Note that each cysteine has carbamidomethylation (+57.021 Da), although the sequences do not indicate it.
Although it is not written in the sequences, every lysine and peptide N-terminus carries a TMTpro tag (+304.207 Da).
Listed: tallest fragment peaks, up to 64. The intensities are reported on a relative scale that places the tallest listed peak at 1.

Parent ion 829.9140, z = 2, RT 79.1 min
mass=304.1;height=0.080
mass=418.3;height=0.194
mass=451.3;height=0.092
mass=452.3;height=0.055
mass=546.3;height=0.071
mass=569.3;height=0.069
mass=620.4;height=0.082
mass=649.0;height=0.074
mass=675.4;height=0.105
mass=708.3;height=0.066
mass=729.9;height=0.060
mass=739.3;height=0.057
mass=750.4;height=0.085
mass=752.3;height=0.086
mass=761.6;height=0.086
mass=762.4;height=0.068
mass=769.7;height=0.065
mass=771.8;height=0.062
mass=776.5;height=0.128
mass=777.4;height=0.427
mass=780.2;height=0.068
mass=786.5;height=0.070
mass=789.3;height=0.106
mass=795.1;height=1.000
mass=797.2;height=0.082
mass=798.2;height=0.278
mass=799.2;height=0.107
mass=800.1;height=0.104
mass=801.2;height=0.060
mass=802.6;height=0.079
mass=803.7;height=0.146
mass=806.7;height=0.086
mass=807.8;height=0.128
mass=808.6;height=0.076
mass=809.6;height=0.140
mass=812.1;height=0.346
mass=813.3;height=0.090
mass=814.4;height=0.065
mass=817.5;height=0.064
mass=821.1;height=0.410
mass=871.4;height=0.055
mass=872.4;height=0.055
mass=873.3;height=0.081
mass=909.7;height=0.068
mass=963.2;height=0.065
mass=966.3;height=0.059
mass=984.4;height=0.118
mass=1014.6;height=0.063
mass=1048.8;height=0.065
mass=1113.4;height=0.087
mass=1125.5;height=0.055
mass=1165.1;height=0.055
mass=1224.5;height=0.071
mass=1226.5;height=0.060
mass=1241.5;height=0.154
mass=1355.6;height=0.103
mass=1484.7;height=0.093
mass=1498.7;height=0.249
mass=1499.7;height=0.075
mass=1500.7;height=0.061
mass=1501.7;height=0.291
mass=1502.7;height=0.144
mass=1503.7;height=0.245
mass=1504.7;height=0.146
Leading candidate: IQESFTSEEER
P(correct): 99%
Formula: C64[13C]7H112N16[15N]2O27
Calculated mass: 1657.8120 Da
Precursor mass error: +0.9 ppm
Intensity explained: 23%
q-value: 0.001
Source protein: Partitioning defective 3 homolog (PARD3, Q8TEW0)
Protein's organism: Homo sapiens
Precursor neutral mass: 1657.813 Da
What each peak is: y2+ 304.1; b1+ 418.3; b2+ 546.3; b3+ 675.4; y6+ 750.4; b4+ 762.4; precursor-H2O++ 821.1; b5+ 909.7; y8-H2O+ 966.3; y8+ 984.4; y9+ 1113.4; y10-NH3+ 1224.5; b8+ 1226.5; y10+ 1241.5; b9+ 1355.6; b10+ 1484.7

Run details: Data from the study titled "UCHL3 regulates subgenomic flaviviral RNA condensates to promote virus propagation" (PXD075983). The analysed material came from Homo sapiens. Sample details: strain: HEK293; material: streptavidin pulldown of cell lysate; extract: biotinylated proteins (BASU proximity labelling, streptavidin enrichment); mixed conditions: ZIKV sfRNA-BoxB or control RNA motif, Zika virus or mock infection. Proteolysis: trypsin. The fragmentation method was CID, and the measurements were made on Q Exactive HF. Fragment m/z values are accurate only to about 0.5.